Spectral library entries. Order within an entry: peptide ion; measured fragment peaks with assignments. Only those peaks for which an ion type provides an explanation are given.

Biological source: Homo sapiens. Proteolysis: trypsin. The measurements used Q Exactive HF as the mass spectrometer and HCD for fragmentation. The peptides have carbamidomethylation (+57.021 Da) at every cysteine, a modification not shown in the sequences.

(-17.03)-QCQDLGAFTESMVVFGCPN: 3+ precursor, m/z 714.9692
120.0809 14 F immonium
129.0658 7 int. GA
133.0430 8 C(cam) immonium
133.0602 5 y1
212.1026 3 y2-H2O
213.0871 13 y2-NH3
218.0601 2 int. GC
219.1489 3 int. VF-CO
230.1133 100 y2
244.0726 3 a2
247.1441 4 int. VF
272.0692 15 b2
304.1653 3 int. VFG
318.1449 2 int. SMV
365.1269 8 int. FGC
377.1827 3 int. GAFT
390.1435 6 y3
400.1277 14 b3
464.1961 5 int. VFGC
498.1266 5 b4-NH3
515.1549 45 b4
594.2339 4 y5
628.2385 8 b5
668.2385 2 b6-NH3
685.2602 16 b6
693.3024 2 y6
756.2980 8 b7
Confidence: 99%